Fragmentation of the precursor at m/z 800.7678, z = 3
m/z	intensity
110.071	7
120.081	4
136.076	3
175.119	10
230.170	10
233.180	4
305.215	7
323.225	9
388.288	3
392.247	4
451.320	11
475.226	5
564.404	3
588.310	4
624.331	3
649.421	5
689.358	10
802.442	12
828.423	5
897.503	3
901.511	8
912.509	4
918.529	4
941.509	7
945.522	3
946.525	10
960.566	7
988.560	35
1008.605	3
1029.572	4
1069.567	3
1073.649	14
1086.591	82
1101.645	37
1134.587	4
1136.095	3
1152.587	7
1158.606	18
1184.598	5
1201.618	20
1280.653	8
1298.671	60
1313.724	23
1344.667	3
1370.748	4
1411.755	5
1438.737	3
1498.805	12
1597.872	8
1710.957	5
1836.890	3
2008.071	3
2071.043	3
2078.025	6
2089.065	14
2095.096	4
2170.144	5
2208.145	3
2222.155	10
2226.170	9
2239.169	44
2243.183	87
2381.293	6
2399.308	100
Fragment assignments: 1313.724 [b_6] | 451.320 [y_1] | 305.215 [cleaved tag] | 120.081 [immonium F] | 624.331 [b_3] | 1344.667 [y_8] | 1069.567 [y_6-H2O] | 1836.890 [b_10] | 564.404 [y_2]
Possible peptides:
1. [+304.2071]-FGDK[+304.2071]PC[+57.0215]C[+57.0215]FTDLK[+304.2071] [0.90]
Mods: a TMTpro tag on the N-terminus, a TMTpro tag on K4, carbamidomethylation on C6, carbamidomethylation on C7 and a TMTpro tag on K12; Chemical formula: C89[13C]21H173N19[15N]6O29S2; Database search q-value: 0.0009; From protein: N-alpha-acetyltransferase 25, NatB auxiliary subunit (Naa25, Q6QI44); Position in protein: 359-370; Species: Rattus norvegicus; Neutral mass: 2399.282 Da; Residues the ladder does not order: F1-D3, P5-C6, C7-D10

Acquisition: Taxon: Rattus norvegicus. Conditions of this sample: material: hippocampus; time: young adult (8 weeks old at start); tmt mix: ethanol gavage and water gavage rats; fraction: 12. The peptides come from proteins digested with trypsin. Data acquired on Q Exactive HF.